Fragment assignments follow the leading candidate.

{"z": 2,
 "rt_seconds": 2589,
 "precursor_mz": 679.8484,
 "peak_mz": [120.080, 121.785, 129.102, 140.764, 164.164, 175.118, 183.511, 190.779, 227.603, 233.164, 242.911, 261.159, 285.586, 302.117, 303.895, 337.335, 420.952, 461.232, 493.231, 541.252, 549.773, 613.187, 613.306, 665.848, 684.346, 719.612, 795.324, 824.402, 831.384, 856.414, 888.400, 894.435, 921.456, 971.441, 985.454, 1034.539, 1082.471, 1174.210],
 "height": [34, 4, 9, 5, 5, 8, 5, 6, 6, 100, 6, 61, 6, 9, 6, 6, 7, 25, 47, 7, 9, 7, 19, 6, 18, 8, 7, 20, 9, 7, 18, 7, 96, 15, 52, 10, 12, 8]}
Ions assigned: y1 +R at 175.12, y4 +FQY at 613.31, y5 +A at 684.35, y6 +M[Oxidation] at 831.38, y7 +G at 888.40, y8 +P at 985.45, y8²⁺ at 493.23, y9²⁺ +L at 549.77, b2 +LF at 261.16, y7-CH4SO at 824.40, y8-CH4SO at 921.46, y8-CH4SO²⁺ at 461.23, y9-CH4SO at 1034.54, a2 at 233.16, internal PGM[Oxidation] at 302.12, Imm-F at 120.08
Suggested sequence: LFLPGM[Oxidation]AFQYR
Probability correct: 0.99
Mods: oxidation on M6
Molecular formula: C65H95N15O15S
Calculated mass: 1357.6853 Da
Precursor error: -2.2 ppm
Intensity explained: 77%
Bonds covered: 7 of 10
Source protein: NAD(P)H dehydrogenase (Quinone) (Fjoh_4532, A5FB81)
Protein positions: 98-108
Organism: Flavobacterium johnsoniae
Neutral mass: 1357.682 Da

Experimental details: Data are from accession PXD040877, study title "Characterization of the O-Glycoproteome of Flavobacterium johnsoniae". This one is from Flavobacterium johnsoniae UW101. The proteins were cleaved with trypsin. Acquired on Orbitrap Fusion Lumos.